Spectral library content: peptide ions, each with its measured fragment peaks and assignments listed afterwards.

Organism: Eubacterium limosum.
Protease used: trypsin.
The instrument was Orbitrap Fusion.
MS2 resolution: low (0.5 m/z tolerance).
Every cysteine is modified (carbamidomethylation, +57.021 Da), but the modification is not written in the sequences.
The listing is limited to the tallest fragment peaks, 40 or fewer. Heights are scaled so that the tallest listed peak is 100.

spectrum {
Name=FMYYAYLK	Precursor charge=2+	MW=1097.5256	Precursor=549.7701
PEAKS
203.12,25
251.09,28 = a2
252.12,4
279.09,23 = b2
280.14,4
423.36,4 = y3
442.22,6 = b3
443.23,2 = b3 iso1
494.25,4 = y4
514.83,2
518.93,5
523.82,8
526.09,2
528.45,16
529.42,2
531.05,2
532.10,3
533.57,2
536.06,2
537.82,4
540.54,4
541.44,4
543.15,3
543.97,5
605.27,2 = b4
634.06,3
638.30,2
641.35,2
645.67,3
655.47,6
657.36,18 = y5
658.45,7 = y5 iso1
659.40,3
676.32,3 = b5
820.45,100 = y6
821.45,41 = y6 iso1
822.28,2
823.03,2
951.58,3 = y7
952.60,3 = b7
}
Est. probability: 0.99

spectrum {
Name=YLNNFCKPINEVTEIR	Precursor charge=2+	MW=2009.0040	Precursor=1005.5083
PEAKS
635.37,8 = b5-NH3
652.62,10 = b5
746.52,9 = y6
810.76,7 = y13++
860.65,12 = y7
867.94,23
919.79,12
924.43,6 = y15++
949.25,7
953.60,100
954.42,11
959.93,11
960.74,12
966.10,7
970.31,10
974.46,11
981.13,8
982.51,6
984.75,7
987.33,7
988.39,7
989.16,9
990.14,12
997.34,21
1060.51,8
1070.73,57 = y9
1071.71,45 = y9 iso1
1072.63,13
1135.48,24
1136.14,9
1137.03,7
1178.76,8
1198.86,25 = y10
1199.72,11 = y10 iso1
1200.55,6
1358.75,22 = y11
1359.77,15 = y11 iso1
1505.91,10 = y12
1706.37,7
1723.06,6 = b14
}
Est. probability: 0.99

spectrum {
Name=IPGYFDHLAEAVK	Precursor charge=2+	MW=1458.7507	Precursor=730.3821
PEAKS
561.24,3
565.59,3
598.55,3
608.17,4
625.23,7
625.91,3
664.92,3
667.24,6
674.03,30 = y12++
677.91,8
678.88,3
689.16,3
693.28,3 = b6
694.79,7
695.79,100
697.20,3
698.53,3
701.53,4
703.65,10
704.64,6
705.92,6
708.92,11
709.93,31
712.54,3
713.30,3
714.25,2
715.59,4
716.52,3
717.62,6
718.32,5
721.21,25 = precursor-H2O++
721.95,8
767.44,5 = y7
898.63,3
971.78,4
972.70,9
973.64,3
1029.66,4 = y9
1249.72,3 = y11
1313.64,3 = b12
}
Est. probability: 0.99

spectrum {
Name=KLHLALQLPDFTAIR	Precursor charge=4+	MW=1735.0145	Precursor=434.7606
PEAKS
230.73,7 = y4++
288.23,10 = y2
304.29,10 = y5++
338.86,15
359.25,29 = y3
360.21,6 = y3 iso1
377.43,7
386.13,6
394.45,7
399.16,6
400.10,7
401.38,23
402.64,12 = b7++
403.44,10
410.31,14 = y7++
413.69,42
417.27,40
418.37,8
421.72,10
422.53,16
423.24,8
424.09,11
424.94,13
425.98,100
426.80,20
427.94,7
444.75,25
450.83,12
454.21,26
457.84,13
459.28,26 = b8++
460.12,57 = y4 or b12+++
477.87,18
503.75,11
513.31,6
516.82,18
565.51,29 = b10++
566.41,7
639.09,21 = b11++
639.85,6
}
Est. probability: 0.99